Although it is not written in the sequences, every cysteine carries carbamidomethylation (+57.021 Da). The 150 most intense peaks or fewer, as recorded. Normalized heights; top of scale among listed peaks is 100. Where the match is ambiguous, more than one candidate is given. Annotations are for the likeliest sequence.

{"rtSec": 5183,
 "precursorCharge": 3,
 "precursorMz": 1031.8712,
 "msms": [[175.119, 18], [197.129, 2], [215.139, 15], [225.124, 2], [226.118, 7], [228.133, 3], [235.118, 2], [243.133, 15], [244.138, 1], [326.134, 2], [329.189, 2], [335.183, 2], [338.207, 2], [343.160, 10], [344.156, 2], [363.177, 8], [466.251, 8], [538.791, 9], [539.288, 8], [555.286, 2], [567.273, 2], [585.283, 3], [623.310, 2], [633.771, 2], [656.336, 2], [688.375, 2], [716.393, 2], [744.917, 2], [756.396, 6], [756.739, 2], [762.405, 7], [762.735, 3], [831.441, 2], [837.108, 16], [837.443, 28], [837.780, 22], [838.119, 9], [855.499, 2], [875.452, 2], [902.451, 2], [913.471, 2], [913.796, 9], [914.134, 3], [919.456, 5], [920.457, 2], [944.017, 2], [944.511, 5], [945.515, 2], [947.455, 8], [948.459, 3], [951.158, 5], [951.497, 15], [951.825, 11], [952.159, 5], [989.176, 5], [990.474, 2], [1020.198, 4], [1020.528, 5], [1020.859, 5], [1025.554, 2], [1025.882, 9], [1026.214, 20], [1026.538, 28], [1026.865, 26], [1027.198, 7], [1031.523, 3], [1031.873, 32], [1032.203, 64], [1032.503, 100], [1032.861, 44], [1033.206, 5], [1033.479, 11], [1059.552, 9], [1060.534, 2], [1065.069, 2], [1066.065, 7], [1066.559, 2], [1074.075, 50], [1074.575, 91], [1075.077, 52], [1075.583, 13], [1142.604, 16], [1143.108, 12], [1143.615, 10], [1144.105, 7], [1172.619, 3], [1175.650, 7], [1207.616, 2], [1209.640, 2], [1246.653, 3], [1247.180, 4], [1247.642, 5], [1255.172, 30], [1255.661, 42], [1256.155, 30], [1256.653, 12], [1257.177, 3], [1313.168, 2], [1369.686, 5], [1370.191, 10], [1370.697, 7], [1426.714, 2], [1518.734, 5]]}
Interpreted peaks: y1+ +R 175.119; y4+ +PGH 466.251; y9++ 538.791; y17++ 944.017; y18++ +Y 1025.554; y19++ +P 1074.075; y20++ +H 1142.604; y24++ 1369.686; y24+++ 913.471; y25+++ +I 951.158; b2+ +EI 243.133; b5+ +IND 585.283; b8+ +PQH 947.455; y10-NH3+ 1172.619; y19-H2O++ 1065.069; y22-NH3++ 1246.653; b2-H2O+ 225.124; b3-H2O+ 338.207; b5-H2O+ 567.273; a2+ 215.139; a8+ 919.456; precursor+++ 1031.873; PQ internal 226.118; IN internal 228.133; HP internal 235.118; IND internal 343.160; PQH internal 363.177; b2+ isotope 244.138; y9++ isotope 539.288; a8+ isotope 920.457; b8+ isotope 948.459; y25+++ isotope 951.497; y25+++ 2nd isotope 951.825; y25+++ 3rd isotope 952.159; precursor+++ isotope 1032.203; y19++ isotope 1074.575; y19++ 2nd isotope 1075.077; y19++ 3rd isotope 1075.583; y20++ isotope 1143.108; y20++ 2nd isotope 1143.615; y24++ isotope 1370.191; y24++ 2nd isotope 1370.697
Rank 1: EIINDPQHPYTQGLINALPQQTRPGHR (0.90)
Precursor error: +0.4 ppm
Share of listed intensity explained: 48%
Bonds covered: 10 of 26
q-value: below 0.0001
Species: Ruegeria pomeroyi
Order not fixed by the main ion series: E1-I2, N4-D5, P6-Q7, T11-L18, P19-R23, P24-H26

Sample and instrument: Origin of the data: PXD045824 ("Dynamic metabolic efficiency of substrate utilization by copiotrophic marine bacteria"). The study's record names Alteromonas macleodii and Ruegeria pomeroyi DSS-3. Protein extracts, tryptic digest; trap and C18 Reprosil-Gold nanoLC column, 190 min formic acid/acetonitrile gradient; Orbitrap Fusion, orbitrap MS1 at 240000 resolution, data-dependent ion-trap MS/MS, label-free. Digestion of the proteins employed trypsin. The experiment used Orbitrap Fusion as its mass spectrometer.